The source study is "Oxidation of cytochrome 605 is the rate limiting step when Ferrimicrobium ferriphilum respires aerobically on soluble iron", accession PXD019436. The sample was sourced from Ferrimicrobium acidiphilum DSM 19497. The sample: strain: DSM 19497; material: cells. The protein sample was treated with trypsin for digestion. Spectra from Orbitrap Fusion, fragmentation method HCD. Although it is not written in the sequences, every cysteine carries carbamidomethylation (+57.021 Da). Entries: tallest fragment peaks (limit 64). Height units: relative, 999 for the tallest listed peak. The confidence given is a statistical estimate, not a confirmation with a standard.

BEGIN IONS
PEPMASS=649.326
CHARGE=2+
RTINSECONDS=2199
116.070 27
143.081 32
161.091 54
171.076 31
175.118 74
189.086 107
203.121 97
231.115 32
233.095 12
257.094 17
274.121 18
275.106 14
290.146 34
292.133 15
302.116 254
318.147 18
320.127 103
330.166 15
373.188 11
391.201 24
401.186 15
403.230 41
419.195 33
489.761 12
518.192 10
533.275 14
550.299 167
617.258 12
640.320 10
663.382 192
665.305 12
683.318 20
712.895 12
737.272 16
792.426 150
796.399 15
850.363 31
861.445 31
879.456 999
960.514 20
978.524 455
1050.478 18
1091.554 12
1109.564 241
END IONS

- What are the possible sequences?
  * STMVSEIFLDR [99%]

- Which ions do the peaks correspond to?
  y1 at 175.12; y2 at 290.15; y3 at 403.23; y4 at 550.30; y5 at 663.38; y6 at 792.43; y7 at 879.46; y8 at 978.52; y8^2 at 489.76; y9 at 1109.56; b2 at 189.09; b3 at 320.13; b4 at 419.20; y4-NH3 at 533.28; y7-H2O at 861.45; y8-H2O at 960.51; y9-H2O at 1091.55; b2-H2O at 171.08; b3-H2O at 302.12; b4-H2O at 401.19; b6-H2O at 617.26; a2 at 161.09; a3 at 292.13; a4 at 391.20; p-H2O^2 at 640.32; int. MV-CO at 203.12; int. MV at 231.12; int. TM at 233.10; int. MVS at 318.15; int. SEI at 330.17